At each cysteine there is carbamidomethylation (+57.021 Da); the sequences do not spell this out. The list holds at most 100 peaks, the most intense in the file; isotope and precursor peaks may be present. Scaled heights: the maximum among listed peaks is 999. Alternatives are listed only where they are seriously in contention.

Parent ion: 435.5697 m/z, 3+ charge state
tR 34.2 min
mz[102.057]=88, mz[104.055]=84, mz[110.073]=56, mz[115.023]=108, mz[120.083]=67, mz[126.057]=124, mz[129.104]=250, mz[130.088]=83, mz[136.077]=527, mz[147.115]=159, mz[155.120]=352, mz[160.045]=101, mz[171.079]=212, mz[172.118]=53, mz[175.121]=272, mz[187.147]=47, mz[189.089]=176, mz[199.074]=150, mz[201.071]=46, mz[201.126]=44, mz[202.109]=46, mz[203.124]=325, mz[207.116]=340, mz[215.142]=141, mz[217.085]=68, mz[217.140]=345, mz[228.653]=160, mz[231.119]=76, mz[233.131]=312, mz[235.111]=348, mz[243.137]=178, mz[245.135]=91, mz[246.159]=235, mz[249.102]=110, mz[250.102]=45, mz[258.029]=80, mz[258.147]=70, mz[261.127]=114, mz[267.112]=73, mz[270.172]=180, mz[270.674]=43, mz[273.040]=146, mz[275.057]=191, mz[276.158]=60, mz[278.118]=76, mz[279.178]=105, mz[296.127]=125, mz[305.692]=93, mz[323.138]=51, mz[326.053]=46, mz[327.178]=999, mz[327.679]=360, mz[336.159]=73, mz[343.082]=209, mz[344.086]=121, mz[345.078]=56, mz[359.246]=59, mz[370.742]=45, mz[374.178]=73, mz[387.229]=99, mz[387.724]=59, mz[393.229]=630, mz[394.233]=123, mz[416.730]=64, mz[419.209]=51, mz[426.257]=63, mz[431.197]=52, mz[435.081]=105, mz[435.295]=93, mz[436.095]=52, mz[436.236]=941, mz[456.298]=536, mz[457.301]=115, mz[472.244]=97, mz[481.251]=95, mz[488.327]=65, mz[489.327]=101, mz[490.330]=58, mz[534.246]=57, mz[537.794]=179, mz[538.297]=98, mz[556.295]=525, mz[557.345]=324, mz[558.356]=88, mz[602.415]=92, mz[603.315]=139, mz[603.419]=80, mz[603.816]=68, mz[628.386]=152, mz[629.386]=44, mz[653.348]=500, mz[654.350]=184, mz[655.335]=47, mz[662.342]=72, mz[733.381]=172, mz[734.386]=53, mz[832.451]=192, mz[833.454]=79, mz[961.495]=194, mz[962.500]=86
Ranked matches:
  VMIEVAKEEEK	near certain, 99%
Modifications: none
Precursor error: +13.7 ppm
Matched intensity: 18%
Bond coverage: 9 of 10
Organism: Carnobacterium divergens
Order taken from the database: none
Fragment annotation: y1 +K at 147.115, y2 +E at 276.158, y4 +EE at 534.246, y5 +K at 662.342, y6 +A at 733.381, y7 +V at 832.451, y7^2 at 416.730, y8 +E at 961.495, y8^2 at 481.251, y9^2 +I at 537.794, y10^2 +M at 603.315, b2 +VM at 231.119, y1-H2O at 129.104, y1-NH3 at 130.088, y2-H2O at 258.147, y8-H2O^2 at 472.244, a2 at 203.124, imm(E) at 102.057, imm(M) at 104.055, y9^2 M+1 at 538.297, y10^2 M+1 at 603.816, y6 M+1 at 734.386, y7 M+1 at 833.454, y8 M+1 at 962.500

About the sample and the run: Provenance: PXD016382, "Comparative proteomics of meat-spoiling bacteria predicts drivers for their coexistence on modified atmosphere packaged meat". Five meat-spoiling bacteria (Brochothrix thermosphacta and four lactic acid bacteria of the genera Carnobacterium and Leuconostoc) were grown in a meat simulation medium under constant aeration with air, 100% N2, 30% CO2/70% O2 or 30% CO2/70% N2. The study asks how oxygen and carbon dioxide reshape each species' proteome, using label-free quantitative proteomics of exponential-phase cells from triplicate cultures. The sample: material: bacterial cells; medium: meat simulation medium; time: exponential growth phase. Protein digestion was performed with trypsin. Spectra were recorded on Q Exactive HF-X using HCD fragmentation.